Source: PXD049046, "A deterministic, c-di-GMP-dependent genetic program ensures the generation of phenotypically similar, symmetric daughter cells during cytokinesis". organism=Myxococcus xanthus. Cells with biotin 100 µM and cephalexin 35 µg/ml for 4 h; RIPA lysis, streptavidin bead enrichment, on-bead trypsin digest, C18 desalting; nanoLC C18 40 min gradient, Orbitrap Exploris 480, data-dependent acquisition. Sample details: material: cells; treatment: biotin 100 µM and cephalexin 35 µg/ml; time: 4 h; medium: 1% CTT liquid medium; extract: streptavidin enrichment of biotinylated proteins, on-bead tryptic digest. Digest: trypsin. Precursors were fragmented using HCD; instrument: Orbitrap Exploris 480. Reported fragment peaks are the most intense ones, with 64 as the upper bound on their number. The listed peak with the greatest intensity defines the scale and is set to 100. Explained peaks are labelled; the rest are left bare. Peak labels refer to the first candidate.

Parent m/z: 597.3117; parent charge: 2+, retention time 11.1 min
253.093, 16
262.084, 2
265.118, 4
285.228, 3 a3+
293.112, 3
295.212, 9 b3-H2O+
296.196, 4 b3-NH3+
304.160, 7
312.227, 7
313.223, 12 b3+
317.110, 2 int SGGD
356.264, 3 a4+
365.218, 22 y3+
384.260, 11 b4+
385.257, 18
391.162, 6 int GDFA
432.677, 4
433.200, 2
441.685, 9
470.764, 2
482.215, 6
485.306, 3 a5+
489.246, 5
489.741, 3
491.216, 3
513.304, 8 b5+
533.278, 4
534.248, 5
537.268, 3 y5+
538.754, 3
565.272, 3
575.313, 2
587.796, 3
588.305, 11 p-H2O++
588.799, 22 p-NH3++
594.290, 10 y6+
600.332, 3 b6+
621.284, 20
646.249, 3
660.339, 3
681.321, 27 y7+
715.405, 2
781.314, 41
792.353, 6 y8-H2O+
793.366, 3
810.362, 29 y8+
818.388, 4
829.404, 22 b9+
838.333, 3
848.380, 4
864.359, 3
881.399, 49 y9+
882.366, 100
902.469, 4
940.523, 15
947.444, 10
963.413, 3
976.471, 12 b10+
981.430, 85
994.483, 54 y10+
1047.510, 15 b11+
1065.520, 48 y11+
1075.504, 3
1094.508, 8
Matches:
1. KALAESGGDFAK (confident)
Mods: none | Formula: C52H84N14O18 | Explained intensity: 48% | Backbone bonds with an ion: 10 of 11 | Protein match: Elongation factor Ts (tsf, Q1D1I0) | Residues: 25-36 | Protein's organism: Myxococcus xanthus | Precursor neutral mass: 1192.609 Da | Stretches of unproven order: G8-D9